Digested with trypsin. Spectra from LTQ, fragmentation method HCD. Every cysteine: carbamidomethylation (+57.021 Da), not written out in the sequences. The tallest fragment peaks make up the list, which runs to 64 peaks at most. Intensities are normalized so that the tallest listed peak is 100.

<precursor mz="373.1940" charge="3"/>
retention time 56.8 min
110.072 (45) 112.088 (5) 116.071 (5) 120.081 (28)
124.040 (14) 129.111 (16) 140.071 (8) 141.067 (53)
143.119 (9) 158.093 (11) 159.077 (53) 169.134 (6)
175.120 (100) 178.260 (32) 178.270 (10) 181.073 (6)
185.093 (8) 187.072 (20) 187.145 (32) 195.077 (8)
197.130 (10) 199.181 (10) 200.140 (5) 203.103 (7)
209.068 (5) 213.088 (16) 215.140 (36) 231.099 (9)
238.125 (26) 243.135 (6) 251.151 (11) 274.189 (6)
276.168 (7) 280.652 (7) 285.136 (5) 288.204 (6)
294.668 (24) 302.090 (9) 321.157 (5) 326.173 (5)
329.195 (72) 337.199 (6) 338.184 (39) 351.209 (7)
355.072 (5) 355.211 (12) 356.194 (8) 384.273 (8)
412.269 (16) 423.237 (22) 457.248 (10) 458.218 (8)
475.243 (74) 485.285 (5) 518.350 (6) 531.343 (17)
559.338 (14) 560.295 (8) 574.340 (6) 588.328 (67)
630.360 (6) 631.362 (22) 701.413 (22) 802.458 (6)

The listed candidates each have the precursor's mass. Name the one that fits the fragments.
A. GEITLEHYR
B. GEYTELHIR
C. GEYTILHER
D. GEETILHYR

Which one? D, GEETILHYR. Number of matched b and y ions: 5 for A, 3 for B, 2 for C and 10 for D.

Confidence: 99%
Matched peaks: immonium H (110.072); immonium R-NH3 (112.088); y1-NH3+ (158.093); a2+ (159.077); y1+ (175.120); b2+ (187.072); TI-CO internal (187.145); TI-H2O internal (197.130); ET-CO internal (203.103); ET-H2O internal (213.088); TI internal (215.140); ET internal (231.099); y3++ (238.125); LH internal (251.151); y4++ (294.668); y2-NH3+ (321.157); y2+ (338.184); y5++ (351.209); y7-H2O++ (457.248); y3-NH3+ (458.218); y3+ (475.243); y4+ (588.328); y5+ (701.413); y6+ (802.458)